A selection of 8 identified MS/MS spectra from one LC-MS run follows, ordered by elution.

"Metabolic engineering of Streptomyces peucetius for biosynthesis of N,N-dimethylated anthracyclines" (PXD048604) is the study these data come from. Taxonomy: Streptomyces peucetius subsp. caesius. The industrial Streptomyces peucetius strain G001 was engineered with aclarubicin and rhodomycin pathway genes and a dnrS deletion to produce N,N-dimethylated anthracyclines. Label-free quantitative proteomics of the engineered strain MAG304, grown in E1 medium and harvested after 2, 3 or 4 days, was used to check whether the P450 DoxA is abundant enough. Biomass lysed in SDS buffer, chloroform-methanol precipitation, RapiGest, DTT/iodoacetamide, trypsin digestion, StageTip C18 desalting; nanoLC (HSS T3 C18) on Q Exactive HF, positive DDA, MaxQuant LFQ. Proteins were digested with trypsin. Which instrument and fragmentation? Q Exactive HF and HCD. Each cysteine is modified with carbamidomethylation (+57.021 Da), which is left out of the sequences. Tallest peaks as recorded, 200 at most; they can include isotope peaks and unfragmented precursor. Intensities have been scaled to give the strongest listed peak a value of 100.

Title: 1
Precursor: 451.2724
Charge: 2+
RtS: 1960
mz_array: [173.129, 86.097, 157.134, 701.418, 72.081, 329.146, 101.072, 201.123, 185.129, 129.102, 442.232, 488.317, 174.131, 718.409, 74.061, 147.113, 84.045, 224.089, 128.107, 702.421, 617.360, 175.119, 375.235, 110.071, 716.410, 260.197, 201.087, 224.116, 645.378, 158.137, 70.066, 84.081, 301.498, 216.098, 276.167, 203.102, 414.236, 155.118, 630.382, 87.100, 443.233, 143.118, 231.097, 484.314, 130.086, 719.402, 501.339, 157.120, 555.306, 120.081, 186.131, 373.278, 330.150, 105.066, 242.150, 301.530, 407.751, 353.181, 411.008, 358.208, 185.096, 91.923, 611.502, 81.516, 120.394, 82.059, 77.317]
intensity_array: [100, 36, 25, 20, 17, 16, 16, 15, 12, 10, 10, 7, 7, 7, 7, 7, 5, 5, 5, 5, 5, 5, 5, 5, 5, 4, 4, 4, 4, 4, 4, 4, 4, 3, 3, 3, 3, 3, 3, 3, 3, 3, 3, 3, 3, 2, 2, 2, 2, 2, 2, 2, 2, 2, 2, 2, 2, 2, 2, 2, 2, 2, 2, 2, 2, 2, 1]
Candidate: TVAEQLIK
Probability correct: 0.99
Monoisotopic mass: 900.5280 Da
Intensity explained: 65%
Order taken from the database: T1-V2
Peak assignments: y1 at 147.113, y2 at 260.197, y3 at 373.278, y4 at 501.339, y5 at 630.382, y6 at 701.418, b2 at 201.123, y1-H2O at 129.102, y1-NH3 at 130.086, y4-NH3 at 484.314, a1 at 74.061, a2 at 173.129, internal AE at 201.087, internal QL at 242.150, internal AEQ at 329.146, internal AEQL at 442.232, imm V at 72.081, imm E-H2O at 84.045, imm K-NH3 at 84.081, imm L/I at 86.097, imm Q at 101.072, imm L/I isotope at 87.100, a2 isotope at 174.131, internal AEQ isotope at 330.150, internal AEQL isotope at 443.233, y6 isotope at 702.421

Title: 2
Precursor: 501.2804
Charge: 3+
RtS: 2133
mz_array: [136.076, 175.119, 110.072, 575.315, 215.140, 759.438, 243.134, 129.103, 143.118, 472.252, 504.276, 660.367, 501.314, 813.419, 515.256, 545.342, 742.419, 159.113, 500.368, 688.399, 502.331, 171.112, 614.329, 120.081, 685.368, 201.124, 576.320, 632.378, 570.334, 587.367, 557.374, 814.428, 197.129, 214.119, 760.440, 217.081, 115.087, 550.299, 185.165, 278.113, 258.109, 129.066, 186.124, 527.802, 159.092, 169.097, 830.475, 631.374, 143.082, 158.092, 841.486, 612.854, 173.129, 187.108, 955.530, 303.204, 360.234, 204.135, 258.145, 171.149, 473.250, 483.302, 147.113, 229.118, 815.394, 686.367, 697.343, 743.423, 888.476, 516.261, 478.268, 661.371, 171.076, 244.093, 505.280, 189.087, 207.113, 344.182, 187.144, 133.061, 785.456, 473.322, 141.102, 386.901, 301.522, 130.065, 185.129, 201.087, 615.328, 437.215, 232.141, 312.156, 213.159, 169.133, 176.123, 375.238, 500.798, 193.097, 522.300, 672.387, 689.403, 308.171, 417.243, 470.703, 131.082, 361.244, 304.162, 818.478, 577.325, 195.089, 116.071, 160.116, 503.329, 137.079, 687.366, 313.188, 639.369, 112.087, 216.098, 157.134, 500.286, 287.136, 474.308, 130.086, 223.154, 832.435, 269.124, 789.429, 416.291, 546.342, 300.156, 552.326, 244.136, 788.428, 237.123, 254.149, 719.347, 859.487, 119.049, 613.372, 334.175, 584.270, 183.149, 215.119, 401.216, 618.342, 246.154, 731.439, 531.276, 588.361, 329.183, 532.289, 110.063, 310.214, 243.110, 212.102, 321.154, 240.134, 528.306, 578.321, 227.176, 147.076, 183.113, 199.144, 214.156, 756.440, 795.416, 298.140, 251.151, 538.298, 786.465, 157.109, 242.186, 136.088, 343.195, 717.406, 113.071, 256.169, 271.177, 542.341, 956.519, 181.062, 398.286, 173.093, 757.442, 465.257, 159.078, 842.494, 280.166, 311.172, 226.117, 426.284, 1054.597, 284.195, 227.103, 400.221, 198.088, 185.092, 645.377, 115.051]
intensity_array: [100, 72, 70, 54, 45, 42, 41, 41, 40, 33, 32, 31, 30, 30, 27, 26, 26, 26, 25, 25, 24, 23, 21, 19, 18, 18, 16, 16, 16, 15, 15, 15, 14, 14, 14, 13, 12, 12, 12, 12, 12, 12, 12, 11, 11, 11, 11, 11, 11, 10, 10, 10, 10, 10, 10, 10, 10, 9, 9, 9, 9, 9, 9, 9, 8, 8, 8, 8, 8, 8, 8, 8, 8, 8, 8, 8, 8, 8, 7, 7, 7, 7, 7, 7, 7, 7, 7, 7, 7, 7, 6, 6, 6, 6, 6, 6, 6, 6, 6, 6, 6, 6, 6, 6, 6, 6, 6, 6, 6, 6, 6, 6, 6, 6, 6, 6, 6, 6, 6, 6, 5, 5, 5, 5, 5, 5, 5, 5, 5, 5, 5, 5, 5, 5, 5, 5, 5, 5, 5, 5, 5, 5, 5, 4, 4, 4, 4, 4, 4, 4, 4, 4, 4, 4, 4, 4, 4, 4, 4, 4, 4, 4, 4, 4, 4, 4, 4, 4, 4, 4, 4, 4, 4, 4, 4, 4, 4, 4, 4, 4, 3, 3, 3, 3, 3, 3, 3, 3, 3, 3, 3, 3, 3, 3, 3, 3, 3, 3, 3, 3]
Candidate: GGYAVVNVKVPNER
Probability correct: 0.90
Monoisotopic mass: 1500.8049 Da
Intensity explained: 19%
Protein: YcnI family protein (OGH68_18250, A0ABY6I8G4)
Residues: 39-52
Species: Streptomyces peucetius
Order taken from the database: A4-V5, P11-N12
Peak assignments: y1 at 175.119, y2 at 304.162, y4 at 515.256, y5 at 614.329, y6 at 742.419, y7 at 841.486, y8 at 955.530, y8++ at 478.268, y9 at 1054.597, y9++ at 527.802, y11++ at 612.854, b2 at 115.051, b3 at 278.113, y1-H2O at 157.109, y1-NH3 at 158.092, y2-NH3 at 287.136, internal VPN at 311.172, internal VVN at 313.188, internal YAV at 334.175, imm R-NH3 at 112.087, imm Y at 136.076, imm Y isotope at 137.079, y1 isotope at 176.123, y4 isotope at 516.261, y9++ isotope at 528.306, y5 isotope at 615.328, y6 isotope at 743.423, y7 isotope at 842.494
Likely co-fragmented peptide: HGIELHLDDPAER, charge 3, m/z 501.25; its peaks: b2 at 195.089, b3 at 308.171, b4 at 437.215, y4 at 472.252, b5 at 550.299

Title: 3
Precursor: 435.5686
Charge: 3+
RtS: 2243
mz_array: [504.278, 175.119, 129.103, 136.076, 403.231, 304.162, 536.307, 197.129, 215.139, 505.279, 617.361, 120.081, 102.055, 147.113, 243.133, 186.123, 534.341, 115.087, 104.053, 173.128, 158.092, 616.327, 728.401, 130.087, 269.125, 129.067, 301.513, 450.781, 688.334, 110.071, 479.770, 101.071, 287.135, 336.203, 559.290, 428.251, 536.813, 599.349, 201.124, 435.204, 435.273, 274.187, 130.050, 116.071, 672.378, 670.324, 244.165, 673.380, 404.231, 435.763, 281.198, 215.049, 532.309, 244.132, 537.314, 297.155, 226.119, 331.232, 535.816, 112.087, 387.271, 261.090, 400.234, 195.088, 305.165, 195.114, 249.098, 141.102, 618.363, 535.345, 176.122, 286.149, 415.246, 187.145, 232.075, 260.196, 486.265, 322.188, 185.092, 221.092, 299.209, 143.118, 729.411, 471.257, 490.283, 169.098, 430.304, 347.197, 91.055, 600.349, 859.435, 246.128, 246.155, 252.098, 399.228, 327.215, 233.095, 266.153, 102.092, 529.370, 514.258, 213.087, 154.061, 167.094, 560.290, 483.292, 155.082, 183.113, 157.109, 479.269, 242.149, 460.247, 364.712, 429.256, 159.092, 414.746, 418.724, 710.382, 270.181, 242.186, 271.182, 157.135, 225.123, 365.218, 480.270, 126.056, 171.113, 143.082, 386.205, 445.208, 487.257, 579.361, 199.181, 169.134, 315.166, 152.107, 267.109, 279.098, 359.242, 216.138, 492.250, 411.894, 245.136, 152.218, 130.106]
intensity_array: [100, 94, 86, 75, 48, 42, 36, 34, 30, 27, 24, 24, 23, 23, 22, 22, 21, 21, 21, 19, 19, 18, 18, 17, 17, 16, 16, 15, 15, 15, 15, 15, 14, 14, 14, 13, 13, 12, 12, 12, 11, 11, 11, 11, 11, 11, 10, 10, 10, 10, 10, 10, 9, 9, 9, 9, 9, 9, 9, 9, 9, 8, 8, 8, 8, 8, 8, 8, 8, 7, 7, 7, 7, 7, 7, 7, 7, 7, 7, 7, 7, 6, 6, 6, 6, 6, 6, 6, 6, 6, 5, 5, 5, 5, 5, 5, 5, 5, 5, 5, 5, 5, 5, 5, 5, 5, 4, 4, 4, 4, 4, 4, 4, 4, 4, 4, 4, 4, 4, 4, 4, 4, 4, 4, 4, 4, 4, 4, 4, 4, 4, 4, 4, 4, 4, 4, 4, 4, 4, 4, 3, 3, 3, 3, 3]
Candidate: GKLEMELTVER
Probability correct: 0.99
Monoisotopic mass: 1303.6806 Da
Intensity explained: 37%
Protein: DNA-directed RNA polymerase subunit alpha (rpoA, A0ABY6IA33)
Residues: 132-142
Species: Streptomyces peucetius
Order taken from the database: G1-K2
Peak assignments: y1 at 175.119, y2 at 304.162, y3 at 403.231, y4 at 504.278, y5 at 617.361, b2 at 186.123, b3 at 299.209, b4 at 428.251, b5 at 559.290, b6 at 688.334, y1-H2O at 157.109, y1-NH3 at 158.092, y2-H2O at 286.149, y2-NH3 at 287.135, y3-NH3 at 386.205, y4-H2O at 486.265, y4-NH3 at 487.257, y4-NH3++ at 244.132, y5-H2O at 599.349, y6-H2O at 728.401, y7-H2O at 859.435, b2-NH3 at 169.098, b3-H2O at 281.198, b3-H2O++ at 141.102, b6-H2O at 670.324, imm E at 102.055, imm M at 104.053, imm R-NH3 at 112.087, y1 isotope at 176.122, y2 isotope at 305.165, y3 isotope at 404.231, b4 isotope at 429.256, y4 isotope at 505.279, b5 isotope at 560.290, y5-H2O isotope at 600.349, y5 isotope at 618.363

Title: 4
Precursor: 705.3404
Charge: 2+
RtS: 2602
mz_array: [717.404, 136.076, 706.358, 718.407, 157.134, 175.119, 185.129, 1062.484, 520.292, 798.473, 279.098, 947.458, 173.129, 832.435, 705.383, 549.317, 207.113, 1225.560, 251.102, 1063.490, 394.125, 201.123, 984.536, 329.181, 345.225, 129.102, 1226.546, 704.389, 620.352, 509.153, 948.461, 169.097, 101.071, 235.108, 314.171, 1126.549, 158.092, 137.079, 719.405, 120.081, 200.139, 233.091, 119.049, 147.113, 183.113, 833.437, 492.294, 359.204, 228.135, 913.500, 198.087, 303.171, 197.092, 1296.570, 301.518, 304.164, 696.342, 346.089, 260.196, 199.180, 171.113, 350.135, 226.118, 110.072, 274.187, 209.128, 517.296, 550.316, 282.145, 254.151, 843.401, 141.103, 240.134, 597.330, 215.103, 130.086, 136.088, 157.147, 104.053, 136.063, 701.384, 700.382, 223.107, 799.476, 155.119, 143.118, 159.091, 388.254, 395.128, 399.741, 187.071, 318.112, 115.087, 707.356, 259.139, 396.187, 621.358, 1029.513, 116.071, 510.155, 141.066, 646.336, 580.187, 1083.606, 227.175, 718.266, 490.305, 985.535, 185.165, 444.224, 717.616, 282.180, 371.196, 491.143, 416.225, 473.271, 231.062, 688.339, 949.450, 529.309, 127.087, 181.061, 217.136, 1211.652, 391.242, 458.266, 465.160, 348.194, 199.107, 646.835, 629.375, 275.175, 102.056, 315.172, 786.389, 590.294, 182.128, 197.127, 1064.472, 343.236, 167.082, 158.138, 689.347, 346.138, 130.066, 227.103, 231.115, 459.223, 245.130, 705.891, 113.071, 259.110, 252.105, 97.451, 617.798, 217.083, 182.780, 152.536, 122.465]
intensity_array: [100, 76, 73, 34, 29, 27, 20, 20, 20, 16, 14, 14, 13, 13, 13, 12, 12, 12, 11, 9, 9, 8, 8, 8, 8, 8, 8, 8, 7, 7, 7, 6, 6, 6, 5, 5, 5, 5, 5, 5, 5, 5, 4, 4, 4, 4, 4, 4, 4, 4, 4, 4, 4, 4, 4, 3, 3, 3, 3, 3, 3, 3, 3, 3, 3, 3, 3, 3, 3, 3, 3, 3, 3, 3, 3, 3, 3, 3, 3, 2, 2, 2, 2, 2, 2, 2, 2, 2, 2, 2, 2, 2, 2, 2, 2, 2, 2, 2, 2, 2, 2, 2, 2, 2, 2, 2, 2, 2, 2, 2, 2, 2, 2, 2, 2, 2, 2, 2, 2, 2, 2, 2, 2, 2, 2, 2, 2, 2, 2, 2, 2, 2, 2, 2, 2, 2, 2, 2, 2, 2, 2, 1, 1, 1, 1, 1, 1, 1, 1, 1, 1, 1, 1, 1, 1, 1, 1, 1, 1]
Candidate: LAYDDDPAGFAVR
Probability correct: 0.99
Monoisotopic mass: 1408.6623 Da
Intensity explained: 56%
Order taken from the database: L1-A2
Peak assignments: y1 at 175.119, y2 at 274.187, y3 at 345.225, y4 at 492.294, y5 at 549.317, y6 at 620.352, y7 at 717.404, y7++ at 359.204, y8 at 832.435, y9 at 947.458, y10 at 1062.484, y11 at 1225.560, b2 at 185.129, b3 at 348.194, y1-NH3 at 158.092, y7-NH3 at 700.382, a2 at 157.134, internal PA-CO at 141.103, internal AV-CO at 143.118, internal PA at 169.097, internal AV at 171.113, internal AY-CO at 207.113, internal PAG at 226.118, internal DD at 231.062, internal AY at 235.108, internal YD-CO at 251.102, internal YD at 279.098, internal DDD at 346.089, internal AYD at 350.135, internal YDD at 394.125, internal PAGFA at 444.224, internal AYDD at 465.160, internal YDDD at 509.153, imm F at 120.081, imm Y at 136.076, imm Y isotope at 137.079, a2 isotope at 158.138, internal YD-CO isotope at 252.105, internal YDD isotope at 395.128, internal YDDD isotope at 510.155, y5 isotope at 550.316, y6 isotope at 621.358, y7 isotope at 718.407, y7 2nd isotope at 719.405, y8 isotope at 833.437, y9 isotope at 948.461, y10 isotope at 1063.490

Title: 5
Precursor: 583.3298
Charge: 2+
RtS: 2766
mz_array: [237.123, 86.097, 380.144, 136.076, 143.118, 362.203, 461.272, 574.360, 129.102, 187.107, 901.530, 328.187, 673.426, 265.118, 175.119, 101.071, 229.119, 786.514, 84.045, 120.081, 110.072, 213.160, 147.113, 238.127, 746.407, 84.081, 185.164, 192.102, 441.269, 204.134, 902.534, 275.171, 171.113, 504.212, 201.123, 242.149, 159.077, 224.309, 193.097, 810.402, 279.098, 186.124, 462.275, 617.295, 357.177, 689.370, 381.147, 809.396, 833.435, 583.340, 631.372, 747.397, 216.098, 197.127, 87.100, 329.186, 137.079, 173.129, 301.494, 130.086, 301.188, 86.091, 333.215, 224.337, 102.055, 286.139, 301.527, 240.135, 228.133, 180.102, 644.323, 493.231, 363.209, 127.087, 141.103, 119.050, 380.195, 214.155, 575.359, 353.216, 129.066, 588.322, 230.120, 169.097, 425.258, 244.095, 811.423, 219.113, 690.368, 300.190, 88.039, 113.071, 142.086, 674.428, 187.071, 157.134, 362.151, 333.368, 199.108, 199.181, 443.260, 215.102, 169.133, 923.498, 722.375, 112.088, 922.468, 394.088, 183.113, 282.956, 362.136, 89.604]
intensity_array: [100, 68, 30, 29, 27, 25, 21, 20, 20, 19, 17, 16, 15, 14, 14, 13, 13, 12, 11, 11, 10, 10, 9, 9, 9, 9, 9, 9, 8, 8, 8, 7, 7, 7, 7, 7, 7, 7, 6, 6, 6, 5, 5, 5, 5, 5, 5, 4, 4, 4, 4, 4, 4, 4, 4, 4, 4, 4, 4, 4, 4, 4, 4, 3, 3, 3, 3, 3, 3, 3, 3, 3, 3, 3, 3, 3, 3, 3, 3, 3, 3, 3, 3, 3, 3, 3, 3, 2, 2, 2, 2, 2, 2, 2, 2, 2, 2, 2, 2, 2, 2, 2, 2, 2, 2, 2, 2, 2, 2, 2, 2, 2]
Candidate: TYDLVLVSAGK
Probability correct: 0.99
Monoisotopic mass: 1164.6390 Da
Intensity explained: 66%
Order taken from the database: T1-Y2
Peak assignments: y1 at 147.113, y2 at 204.134, y3 at 275.171, y4 at 362.203, y5 at 461.272, y6 at 574.360, y7 at 673.426, y8 at 786.514, y9 at 901.530, b2 at 265.118, b3 at 380.144, b4 at 493.231, y1-H2O at 129.102, y1-NH3 at 130.086, y2-H2O at 186.124, y2-NH3 at 187.107, y5-H2O at 443.260, b3-H2O at 362.136, a2 at 237.123, internal AG-CO at 101.071, internal AG at 129.066, internal SA at 159.077, internal LV-CO at 185.164, internal DL-CO at 201.123, internal LV at 213.160, internal SAG at 216.098, internal DL at 229.119, internal YD at 279.098, internal LVS at 300.190, internal DLV at 328.187, internal DLVL at 441.269, imm K-NH3 at 84.081, imm L/I at 86.097, imm D at 88.039, imm Y at 136.076, imm L/I isotope at 87.100, imm Y isotope at 137.079, a2 isotope at 238.127, y4 isotope at 363.209, b3 isotope at 381.147, y5 isotope at 462.275, y6 isotope at 575.359, y7 isotope at 674.428, y9 isotope at 902.534

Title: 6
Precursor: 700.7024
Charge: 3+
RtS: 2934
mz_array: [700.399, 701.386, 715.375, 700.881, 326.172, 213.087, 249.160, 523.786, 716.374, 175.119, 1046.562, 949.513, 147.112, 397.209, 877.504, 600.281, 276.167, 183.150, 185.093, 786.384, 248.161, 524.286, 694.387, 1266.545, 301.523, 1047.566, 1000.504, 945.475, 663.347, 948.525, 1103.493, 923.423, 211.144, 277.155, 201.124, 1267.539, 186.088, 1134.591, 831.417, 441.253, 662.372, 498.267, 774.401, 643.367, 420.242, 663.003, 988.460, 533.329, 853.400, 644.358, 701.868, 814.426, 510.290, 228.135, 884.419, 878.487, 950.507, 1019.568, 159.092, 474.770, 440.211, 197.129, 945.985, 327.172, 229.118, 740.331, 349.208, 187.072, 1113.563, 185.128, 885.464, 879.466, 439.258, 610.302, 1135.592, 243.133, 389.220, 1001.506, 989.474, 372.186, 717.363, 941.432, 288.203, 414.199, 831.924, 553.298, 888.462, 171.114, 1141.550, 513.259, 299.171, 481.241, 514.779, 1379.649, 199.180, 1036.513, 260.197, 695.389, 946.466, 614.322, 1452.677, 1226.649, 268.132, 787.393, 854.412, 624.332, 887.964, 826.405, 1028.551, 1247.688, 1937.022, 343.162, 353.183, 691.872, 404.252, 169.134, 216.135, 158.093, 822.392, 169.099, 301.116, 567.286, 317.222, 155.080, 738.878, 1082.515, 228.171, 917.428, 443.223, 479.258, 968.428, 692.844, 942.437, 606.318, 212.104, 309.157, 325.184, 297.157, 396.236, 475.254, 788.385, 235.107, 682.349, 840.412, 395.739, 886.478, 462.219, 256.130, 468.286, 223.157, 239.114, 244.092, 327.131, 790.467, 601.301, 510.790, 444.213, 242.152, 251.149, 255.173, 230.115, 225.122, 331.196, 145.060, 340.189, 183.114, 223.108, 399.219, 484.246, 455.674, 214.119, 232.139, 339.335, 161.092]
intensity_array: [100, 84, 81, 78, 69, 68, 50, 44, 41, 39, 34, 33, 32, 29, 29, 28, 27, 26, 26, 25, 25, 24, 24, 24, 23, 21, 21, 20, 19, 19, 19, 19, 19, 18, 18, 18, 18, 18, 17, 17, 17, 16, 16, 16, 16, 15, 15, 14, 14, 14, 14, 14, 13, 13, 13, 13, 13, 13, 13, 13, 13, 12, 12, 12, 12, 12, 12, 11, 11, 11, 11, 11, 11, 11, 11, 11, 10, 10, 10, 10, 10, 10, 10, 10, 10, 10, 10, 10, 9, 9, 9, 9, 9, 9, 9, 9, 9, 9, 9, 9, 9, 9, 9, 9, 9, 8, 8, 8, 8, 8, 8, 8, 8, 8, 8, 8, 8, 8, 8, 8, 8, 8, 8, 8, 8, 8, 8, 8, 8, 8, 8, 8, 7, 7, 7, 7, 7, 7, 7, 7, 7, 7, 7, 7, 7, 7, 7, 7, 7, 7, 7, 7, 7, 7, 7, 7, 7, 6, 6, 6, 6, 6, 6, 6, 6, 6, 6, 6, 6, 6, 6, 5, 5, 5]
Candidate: HLLDMTETLPPGTPVPPER
Probability correct: 0.90
Monoisotopic mass: 2099.0721 Da
Intensity explained: 15%
Protein: GntR family transcriptional regulator (OGH68_24475, A0ABY6IEH1)
Residues: 30-48
Species: Streptomyces peucetius
Order taken from the database: H1-L2, L3-D4, T6-T8, P11-T13, P16-E18
Peak assignments: y1 at 175.119, y4 at 498.267, y5++ at 299.171, y6 at 694.387, y9 at 949.513, y9++ at 475.254, y10 at 1046.562, y10++ at 523.786, b2 at 251.149, b4 at 479.258, b5 at 610.302, b8 at 941.432, y1-NH3 at 158.093, y4-NH3 at 481.241, y7-H2O++ at 389.220, y10-H2O at 1028.551, y10-H2O++ at 514.779, b8-H2O at 923.423, b8-H2O++ at 462.219, b9-H2O at 1036.513, b10-H2O++ at 567.286, a2 at 223.157, y10++ isotope at 524.286, y6 isotope at 695.389, b8 isotope at 942.437, y10 isotope at 1047.566

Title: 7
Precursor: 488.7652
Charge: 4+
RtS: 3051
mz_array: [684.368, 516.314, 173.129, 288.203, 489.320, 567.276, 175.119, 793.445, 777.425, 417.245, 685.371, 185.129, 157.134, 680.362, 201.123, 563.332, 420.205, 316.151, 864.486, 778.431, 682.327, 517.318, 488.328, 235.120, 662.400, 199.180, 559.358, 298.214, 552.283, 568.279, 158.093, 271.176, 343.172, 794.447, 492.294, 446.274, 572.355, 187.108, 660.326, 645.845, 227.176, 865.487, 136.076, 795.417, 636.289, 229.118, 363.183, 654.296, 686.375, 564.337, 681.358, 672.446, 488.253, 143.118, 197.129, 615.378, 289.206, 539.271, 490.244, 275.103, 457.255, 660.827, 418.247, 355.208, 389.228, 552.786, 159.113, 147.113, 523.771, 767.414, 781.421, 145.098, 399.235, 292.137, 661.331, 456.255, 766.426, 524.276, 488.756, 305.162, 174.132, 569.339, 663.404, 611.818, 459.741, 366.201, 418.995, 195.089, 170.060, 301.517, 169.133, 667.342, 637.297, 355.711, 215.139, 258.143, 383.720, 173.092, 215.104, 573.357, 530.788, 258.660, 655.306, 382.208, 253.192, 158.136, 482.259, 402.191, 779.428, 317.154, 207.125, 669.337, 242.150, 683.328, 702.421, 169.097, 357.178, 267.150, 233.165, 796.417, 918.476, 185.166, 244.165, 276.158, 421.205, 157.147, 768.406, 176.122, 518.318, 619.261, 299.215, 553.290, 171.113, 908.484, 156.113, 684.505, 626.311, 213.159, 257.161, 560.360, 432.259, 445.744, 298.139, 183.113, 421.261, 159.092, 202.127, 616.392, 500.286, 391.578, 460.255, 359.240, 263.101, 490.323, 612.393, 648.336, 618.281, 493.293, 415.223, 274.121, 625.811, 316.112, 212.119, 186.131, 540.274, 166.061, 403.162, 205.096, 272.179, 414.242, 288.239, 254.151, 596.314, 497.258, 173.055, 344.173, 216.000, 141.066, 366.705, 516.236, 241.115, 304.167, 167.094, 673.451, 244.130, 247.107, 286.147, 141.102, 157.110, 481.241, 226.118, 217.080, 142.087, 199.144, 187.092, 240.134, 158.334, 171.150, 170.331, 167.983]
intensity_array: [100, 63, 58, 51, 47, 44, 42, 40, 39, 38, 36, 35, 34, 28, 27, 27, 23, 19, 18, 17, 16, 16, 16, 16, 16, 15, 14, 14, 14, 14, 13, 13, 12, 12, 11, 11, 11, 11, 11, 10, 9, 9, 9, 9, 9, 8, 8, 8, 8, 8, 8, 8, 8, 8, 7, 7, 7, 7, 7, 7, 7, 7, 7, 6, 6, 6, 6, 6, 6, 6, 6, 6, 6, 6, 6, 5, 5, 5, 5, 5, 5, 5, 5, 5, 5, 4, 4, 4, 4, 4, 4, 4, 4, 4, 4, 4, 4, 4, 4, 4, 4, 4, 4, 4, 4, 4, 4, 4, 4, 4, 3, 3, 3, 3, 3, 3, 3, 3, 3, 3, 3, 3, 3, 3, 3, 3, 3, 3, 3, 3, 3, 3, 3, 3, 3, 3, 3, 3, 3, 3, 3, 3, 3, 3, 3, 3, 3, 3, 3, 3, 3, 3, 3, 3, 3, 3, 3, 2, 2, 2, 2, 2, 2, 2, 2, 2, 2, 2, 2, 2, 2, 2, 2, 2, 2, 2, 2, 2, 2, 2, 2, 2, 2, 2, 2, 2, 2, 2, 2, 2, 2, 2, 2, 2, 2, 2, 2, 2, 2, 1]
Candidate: RADLLDPHGAGFSVVELR
Probability correct: 0.99
Monoisotopic mass: 1951.0276 Da
Intensity explained: 32%
Protein: Anthracycline biosynthesis protein DnrV (dnrV, Q9ZAU2)
Residues: 247-264
Species: Streptomyces peucetius
Order taken from the database: R1-D3, G9-A10
Peak assignments: y1 at 175.119, y2 at 288.203, y3 at 417.245, y4 at 516.314, y4++ at 258.660, y5 at 615.378, y6 at 702.421, b3 at 343.172, b4 at 456.255, b5 at 569.339, b6 at 684.368, b7 at 781.421, b8 at 918.476, b8++ at 459.741, b10++ at 523.771, b11++ at 552.283, b12++ at 625.811, b13++ at 669.337, b15++ at 768.406, y1-H2O at 157.110, y1-NH3 at 158.093, y2-NH3 at 271.176, y3-H2O at 399.235, b6-NH3 at 667.342, b7-H2O++ at 382.208, b13-H2O++ at 660.326, y1 isotope at 176.122, y2-NH3 isotope at 272.179, y2 isotope at 289.206, b3 isotope at 344.173, y3 isotope at 418.247, y4 isotope at 517.318, y4 2nd isotope at 518.318, b10++ isotope at 524.276, b11++ isotope at 552.786, b11++ 2nd isotope at 553.290, b12++ isotope at 626.311, b13-H2O++ isotope at 660.827, b13-H2O++ 2nd isotope at 661.331, b6 isotope at 685.371, b6 2nd isotope at 686.375

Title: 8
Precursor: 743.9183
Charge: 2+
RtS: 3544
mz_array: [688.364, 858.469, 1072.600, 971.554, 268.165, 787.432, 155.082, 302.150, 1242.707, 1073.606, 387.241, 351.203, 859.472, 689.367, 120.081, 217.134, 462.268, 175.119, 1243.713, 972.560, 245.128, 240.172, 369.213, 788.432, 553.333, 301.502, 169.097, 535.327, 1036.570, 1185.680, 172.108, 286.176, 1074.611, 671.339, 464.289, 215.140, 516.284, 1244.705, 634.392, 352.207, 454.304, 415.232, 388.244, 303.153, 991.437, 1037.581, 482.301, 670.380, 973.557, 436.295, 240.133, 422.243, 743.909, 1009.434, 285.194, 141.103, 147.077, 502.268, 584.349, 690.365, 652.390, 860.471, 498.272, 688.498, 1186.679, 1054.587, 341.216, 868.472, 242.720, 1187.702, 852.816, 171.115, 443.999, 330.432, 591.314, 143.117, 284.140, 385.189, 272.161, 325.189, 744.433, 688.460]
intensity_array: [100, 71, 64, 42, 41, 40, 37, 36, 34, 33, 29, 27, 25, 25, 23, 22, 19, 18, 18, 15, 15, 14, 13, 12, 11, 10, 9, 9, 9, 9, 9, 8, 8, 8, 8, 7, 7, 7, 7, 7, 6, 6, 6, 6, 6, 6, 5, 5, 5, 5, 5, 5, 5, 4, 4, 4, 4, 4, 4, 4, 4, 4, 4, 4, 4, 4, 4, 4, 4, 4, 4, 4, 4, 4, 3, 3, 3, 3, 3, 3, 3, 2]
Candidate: FPGLTLAVPESSLR
Probability correct: 0.99
Monoisotopic mass: 1485.8191 Da
Intensity explained: 80%
Order taken from the database: S11-L13
Peak assignments: y1 at 175.119, y4 at 462.268, y5 at 591.314, y6 at 688.364, y7 at 787.432, y8 at 858.469, y9 at 971.554, y10 at 1072.600, y11 at 1185.680, y12 at 1242.707, y13++ at 670.380, b2 at 245.128, b3 at 302.150, b4 at 415.232, b5 at 516.284, y6-NH3 at 671.339, y10-H2O at 1054.587, b3-H2O at 284.140, b5-H2O at 498.272, a2 at 217.134, a4 at 387.241, internal GL-CO at 143.117, internal PG at 155.082, internal GL at 171.115, internal LT at 215.140, internal PGL at 268.165, internal GLT at 272.161, internal TLA at 286.176, internal PGLT at 369.213, internal PGLTL at 482.301, internal PGLTLA at 553.333, imm F at 120.081, b3 isotope at 303.153, a4 isotope at 388.244, y6 isotope at 689.367, y6 2nd isotope at 690.365, y7 isotope at 788.432, y8 isotope at 859.472, y8 2nd isotope at 860.471, y9 isotope at 972.560, y9 2nd isotope at 973.557, y10 isotope at 1073.606, y10 2nd isotope at 1074.611, y11 isotope at 1186.679, y12 isotope at 1243.713, y12 2nd isotope at 1244.705